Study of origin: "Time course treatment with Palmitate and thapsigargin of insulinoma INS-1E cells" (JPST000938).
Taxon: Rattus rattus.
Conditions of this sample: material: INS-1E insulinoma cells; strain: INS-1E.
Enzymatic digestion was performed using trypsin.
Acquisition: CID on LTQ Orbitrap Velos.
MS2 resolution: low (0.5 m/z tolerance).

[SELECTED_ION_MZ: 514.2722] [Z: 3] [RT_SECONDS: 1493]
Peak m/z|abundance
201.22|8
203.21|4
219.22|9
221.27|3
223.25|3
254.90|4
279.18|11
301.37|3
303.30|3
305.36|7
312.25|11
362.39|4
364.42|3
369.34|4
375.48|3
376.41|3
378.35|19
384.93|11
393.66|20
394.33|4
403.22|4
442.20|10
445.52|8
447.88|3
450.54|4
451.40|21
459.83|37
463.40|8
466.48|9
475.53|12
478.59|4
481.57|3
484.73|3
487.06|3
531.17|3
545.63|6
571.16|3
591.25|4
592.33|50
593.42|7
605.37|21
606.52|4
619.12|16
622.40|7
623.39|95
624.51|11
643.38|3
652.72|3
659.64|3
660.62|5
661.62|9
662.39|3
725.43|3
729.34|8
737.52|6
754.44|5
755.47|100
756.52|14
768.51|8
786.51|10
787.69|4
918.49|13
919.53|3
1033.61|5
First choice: (itraq8)-GTEYYDGK(itraq8) (0.99)
Molecular formula: C55[13C]14H105N15[15N]2O22
Monoisotopic mass: 1539.8030 Da
Explained intensity: 71%
Bonds covered: 7 of 7
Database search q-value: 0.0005
Order not fixed by the main ion series: none
Matched peaks:
* 312.25 = y3++
* 362.39 = b1
* 378.35 = b4++
* 384.93 = y4-H2O++
* 393.66 = y4++
* 451.40 = y1
* 459.83 = b5++
* 463.40 = b2
* 466.48 = y5-H2O++
* 475.53 = y5++
* 592.33 = b3
* 593.42 = b3 isotope
* 605.37 = y3-H2O
* 606.52 = y3-H2O isotope
* 623.39 = y3
* 624.51 = y3 isotope
* 755.47 = b4
* 756.52 = b4 isotope
* 768.51 = y4-H2O
* 786.51 = y4
* 787.69 = y4 isotope
* 918.49 = b5
* 919.53 = b5 isotope
* 1033.61 = b6